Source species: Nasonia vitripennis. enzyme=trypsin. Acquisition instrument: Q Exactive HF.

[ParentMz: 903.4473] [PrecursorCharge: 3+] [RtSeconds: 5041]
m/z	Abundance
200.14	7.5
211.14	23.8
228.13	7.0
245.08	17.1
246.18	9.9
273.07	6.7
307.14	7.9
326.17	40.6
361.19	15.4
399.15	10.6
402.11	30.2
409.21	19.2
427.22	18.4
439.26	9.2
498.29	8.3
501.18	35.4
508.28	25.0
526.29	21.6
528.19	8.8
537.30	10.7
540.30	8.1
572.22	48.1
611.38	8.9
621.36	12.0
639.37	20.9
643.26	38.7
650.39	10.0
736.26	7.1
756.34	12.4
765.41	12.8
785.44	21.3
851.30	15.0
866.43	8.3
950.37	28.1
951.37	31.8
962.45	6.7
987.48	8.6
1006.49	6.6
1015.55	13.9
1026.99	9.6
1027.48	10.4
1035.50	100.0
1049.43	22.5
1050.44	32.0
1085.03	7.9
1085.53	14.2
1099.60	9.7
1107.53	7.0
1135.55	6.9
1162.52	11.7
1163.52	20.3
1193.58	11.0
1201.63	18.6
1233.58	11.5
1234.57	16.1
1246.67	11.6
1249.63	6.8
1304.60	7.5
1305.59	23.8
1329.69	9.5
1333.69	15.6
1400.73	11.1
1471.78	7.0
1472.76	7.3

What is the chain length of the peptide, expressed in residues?
The peptide is 24 residues long.

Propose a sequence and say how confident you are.
  IPLDTVPEGDEAAAQWLHDIYQVK: 90%

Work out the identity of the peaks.
y2 = 246.18, y4 = 537.30, y5 = 650.39, y6 = 765.41, y8 = 1015.55, y8++ = 508.28, y9 = 1201.63, y10 = 1329.69, y11 = 1400.73, y18++ = 1035.50, y19++ = 1085.03, y20++ = 1135.55, b2 = 211.14, b4 = 439.26, b5 = 540.30, b6 = 639.37, y18-NH3++ = 1026.99, b6-H2O = 621.36, a6 = 611.38, int. PLD = 326.17, int. PEGD = 399.15, int. PLDT = 427.22, int. PLDTV = 526.29, int. PEGDE = 528.19, y19++ M+1 = 1085.53

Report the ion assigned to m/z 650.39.
The signal at m/z 650.39 is annotated y5: the last 5 residues (IYQVK), charge 1+.

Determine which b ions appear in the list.
b2, b4, b5 and b6.

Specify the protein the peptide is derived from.
Phospholipid/glycerol acyltransferase domain-containing protein (100123561, A0A7M7HBF2), residues 262 to 285.

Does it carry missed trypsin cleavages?
Zero missed sites.